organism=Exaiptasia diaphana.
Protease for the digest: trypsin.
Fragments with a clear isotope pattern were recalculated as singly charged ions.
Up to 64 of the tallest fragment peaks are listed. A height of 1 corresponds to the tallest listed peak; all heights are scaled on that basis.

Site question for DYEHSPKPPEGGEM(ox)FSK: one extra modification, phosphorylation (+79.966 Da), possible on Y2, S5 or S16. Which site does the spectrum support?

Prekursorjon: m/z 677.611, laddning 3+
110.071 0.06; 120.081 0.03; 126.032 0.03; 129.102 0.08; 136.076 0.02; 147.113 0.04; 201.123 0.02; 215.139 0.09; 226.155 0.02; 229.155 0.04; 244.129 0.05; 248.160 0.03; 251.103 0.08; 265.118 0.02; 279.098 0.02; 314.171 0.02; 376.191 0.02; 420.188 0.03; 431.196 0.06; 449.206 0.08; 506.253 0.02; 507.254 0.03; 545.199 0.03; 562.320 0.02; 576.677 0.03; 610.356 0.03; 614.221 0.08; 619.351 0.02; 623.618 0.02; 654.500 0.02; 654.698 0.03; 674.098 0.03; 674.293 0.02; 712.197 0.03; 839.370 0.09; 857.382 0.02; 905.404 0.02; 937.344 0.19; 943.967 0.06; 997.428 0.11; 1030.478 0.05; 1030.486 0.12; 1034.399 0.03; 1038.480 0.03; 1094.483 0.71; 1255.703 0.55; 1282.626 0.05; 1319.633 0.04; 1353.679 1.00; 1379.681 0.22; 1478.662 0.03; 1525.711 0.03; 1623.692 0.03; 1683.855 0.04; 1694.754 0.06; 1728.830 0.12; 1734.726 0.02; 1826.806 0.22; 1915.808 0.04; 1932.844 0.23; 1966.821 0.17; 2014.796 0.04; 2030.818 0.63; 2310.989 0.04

The modification sits at S5, so the peptide is DYEHS(ph)PKPPEGGEM(ox)FSK. The assignment to S5 agrees with b2 at 279.098, b4 at 545.199 and y14 at 1623.692, while the assignment to Y2 does not. Supporting ion data: b7 at 937.344, y9 at 997.428 and y10 at 1094.483. Fit: S5, not S16.

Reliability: 0.99
Annotated peaks:
110.071  immonium H
120.081  immonium F
129.102  y1-H2O
136.076  immonium Y
147.113  y1
251.103  a2
279.098  b2
420.188  b7-H3PO4^2+
545.199  b4
614.221  b5-H3PO4
712.197  b5
839.370  b7-H3PO4
937.344  b7
997.428  y9
1030.486  y10-CH4SO
1034.399  b8
1094.483  y10
1319.633  y12
1525.711  y14-H3PO4
1623.692  y14
1734.726  y15-H2O
1915.808  y16
2030.818  prec